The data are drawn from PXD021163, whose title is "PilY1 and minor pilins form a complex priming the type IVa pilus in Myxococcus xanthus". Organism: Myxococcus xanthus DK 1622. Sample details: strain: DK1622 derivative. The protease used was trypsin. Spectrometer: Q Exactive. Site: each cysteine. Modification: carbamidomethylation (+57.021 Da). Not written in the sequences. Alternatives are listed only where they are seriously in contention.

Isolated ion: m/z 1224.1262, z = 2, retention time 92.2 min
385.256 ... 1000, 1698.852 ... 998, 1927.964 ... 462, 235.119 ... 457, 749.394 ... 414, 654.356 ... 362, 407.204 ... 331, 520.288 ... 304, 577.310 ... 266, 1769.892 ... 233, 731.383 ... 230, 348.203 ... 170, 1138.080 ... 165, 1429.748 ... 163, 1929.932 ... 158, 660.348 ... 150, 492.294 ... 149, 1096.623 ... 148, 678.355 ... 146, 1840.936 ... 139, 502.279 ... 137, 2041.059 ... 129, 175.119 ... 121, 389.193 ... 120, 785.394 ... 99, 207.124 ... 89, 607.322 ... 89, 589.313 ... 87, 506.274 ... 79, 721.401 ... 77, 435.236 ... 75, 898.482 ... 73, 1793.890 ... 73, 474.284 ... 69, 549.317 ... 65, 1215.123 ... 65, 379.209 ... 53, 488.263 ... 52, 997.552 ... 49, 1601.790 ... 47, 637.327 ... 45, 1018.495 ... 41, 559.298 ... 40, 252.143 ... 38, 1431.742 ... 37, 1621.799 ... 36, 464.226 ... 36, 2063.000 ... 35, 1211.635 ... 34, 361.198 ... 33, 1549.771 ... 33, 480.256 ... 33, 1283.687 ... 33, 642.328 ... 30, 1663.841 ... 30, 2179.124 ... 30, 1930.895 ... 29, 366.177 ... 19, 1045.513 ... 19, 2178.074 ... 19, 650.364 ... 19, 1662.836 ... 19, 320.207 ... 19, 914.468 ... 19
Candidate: ATPHISAAPGDFADVVLMPGDPLR - confident
Calculated mass: 2446.2315 Da | Precursor error: +2.6 ppm | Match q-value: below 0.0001 | Source protein: Purine nucleoside phosphorylase DeoD-type (deoD, Q1D9Z7) | Protein's organism: Myxococcus xanthus | Precursor neutral mass: 2446.238 Da
What each peak is:
385.256 ... 1000 (y3), 1698.852 ... 998 (y16), 1927.964 ... 462 (y19), 235.119 ... 457 (PH internal), 749.394 ... 414 (b8), 654.356 ... 362 (y6), 407.204 ... 331 (b4), 520.288 ... 304 (b5), 577.310 ... 266 (PHISAA internal), 1769.892 ... 233 (y17), 731.383 ... 230 (b8-H2O), 348.203 ... 170 (PHI internal), 1138.080 ... 165 (y22 2+), 1429.748 ... 163 (y13), 1929.932 ... 158 (b20-H2O), 660.348 ... 150 (b7-H2O), 492.294 ... 149 (a5), 1096.623 ... 148 (y10), 678.355 ... 146 (b7), 1840.936 ... 139 (y18), 502.279 ... 137 (b5-H2O), 2041.059 ... 129 (y20), 175.119 ... 121 (y1), 389.193 ... 120 (b4-H2O), 785.394 ... 99 (y7), 207.124 ... 89 (PH-CO internal), 607.322 ... 89 (b6), 589.313 ... 87 (b6-H2O), 506.274 ... 79 (PHISA internal), 721.401 ... 77 (a8), 435.236 ... 75 (PHIS internal), 898.482 ... 73 (y8), 1793.890 ... 73 (b18), 474.284 ... 69 (unassigned), 549.317 ... 65 (unassigned), 1215.123 ... 65 (precursor-H2O 2+), 379.209 ... 53 (a4), 488.263 ... 52 (unassigned), 997.552 ... 49 (y9), 1601.790 ... 47 (y15), 637.327 ... 45 (y6-NH3), 1018.495 ... 41 (b11), 559.298 ... 40 (unassigned), 252.143 ... 38 (unassigned), 1431.742 ... 37 (unassigned), 1621.799 ... 36 (unassigned), 464.226 ... 36 (unassigned), 2063.000 ... 35 (b21), 1211.635 ... 34 (y11), 361.198 ... 33 (unassigned), 1549.771 ... 33 (b16), 480.256 ... 33 (unassigned), 1283.687 ... 33 (unassigned), 642.328 ... 30 (unassigned), 1663.841 ... 30 (b17 isotope), 2179.124 ... 30 (unassigned), 1930.895 ... 29 (unassigned), 366.177 ... 19 (unassigned), 1045.513 ... 19 (unassigned), 2178.074 ... 19 (unassigned), 650.364 ... 19 (a7), 1662.836 ... 19 (b17), 320.207 ... 19 (unassigned), 914.468 ... 19 (unassigned)